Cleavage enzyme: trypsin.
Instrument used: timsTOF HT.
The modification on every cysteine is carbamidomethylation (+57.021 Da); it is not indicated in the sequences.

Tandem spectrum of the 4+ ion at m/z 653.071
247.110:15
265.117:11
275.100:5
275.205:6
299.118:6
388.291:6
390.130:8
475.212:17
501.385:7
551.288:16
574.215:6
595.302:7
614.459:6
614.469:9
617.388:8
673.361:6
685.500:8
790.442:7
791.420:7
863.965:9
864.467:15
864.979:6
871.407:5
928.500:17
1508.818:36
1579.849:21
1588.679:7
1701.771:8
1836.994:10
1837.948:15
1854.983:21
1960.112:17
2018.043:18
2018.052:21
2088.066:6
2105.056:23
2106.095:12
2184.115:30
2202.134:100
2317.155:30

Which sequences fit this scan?
  EYDPSYQFACDKTDGFALLLKK (99%)

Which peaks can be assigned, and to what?
a2 = 265.117, b2-H2O = 275.100, y2 = 275.205, y3 = 388.291, b3-H2O = 390.130, y4 = 501.385, y19 4+ = 551.288, b5-H2O = 574.215, y5 = 614.459, y11 2+ = 617.388, y17 3+ = 673.361, y6 = 685.500, y14 2+ = 790.442, y15 2+ = 863.965, y15 2+ isotope = 864.467, y13 = 1508.818, y14 = 1579.849, y16-H2O = 1836.994, y16-NH3 = 1837.948, y16 = 1854.983, y17 = 2018.043, y18-NH3 = 2088.066, y18 = 2105.056, y19-H2O = 2184.115, y19 = 2202.134, y20 = 2317.155